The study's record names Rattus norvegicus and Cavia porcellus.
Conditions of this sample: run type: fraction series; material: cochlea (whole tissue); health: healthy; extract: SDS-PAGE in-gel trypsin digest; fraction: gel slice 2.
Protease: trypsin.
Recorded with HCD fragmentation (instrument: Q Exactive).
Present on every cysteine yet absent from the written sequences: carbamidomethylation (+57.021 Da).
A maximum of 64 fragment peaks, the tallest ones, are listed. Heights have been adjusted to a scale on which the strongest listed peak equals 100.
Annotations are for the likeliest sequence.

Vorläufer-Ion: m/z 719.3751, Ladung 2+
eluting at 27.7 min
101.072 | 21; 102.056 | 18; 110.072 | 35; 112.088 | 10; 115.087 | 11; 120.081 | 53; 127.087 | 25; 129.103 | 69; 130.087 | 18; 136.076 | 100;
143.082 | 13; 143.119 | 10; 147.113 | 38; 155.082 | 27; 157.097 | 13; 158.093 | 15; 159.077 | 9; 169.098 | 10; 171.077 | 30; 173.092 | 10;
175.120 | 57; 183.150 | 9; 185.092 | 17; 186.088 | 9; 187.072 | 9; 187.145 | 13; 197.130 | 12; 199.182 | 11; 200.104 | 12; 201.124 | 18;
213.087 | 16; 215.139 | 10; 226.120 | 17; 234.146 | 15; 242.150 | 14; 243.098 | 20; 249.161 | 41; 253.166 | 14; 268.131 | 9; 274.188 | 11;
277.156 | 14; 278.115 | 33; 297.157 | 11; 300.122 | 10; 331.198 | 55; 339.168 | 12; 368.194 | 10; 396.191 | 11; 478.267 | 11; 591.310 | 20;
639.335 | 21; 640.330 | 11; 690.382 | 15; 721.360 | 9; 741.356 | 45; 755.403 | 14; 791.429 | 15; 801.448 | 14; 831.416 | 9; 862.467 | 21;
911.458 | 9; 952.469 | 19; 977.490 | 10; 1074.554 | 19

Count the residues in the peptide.
The peptide is 13 residues long.

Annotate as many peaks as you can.
175.120 is y1, 274.188 is y2, 591.310 is y5, 690.382 is y6, 791.429 is y7, 862.467 is y8, 977.490 is y9, 1074.554 is y10, 277.156 is b2, 158.093 is y1-NH3, 249.161 is a2, 300.122 is internal SPD, 102.056 is E immonium, 112.088 is R-NH3 immonium, 136.076 is Y immonium

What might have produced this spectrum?
YLSPDATVSTEVR
Match probability: 99%

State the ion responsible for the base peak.
The peak at m/z 136.076 is Y immonium: the immonium ion of tyrosine.

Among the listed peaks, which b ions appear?
b2.

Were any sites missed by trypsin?
No.

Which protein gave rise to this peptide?
Adipocyte enhancer-binding protein 1 (Aebp1, A2RUV9, Rattus norvegicus), residues 725 to 737 (not unique: other genes encoding it, 1).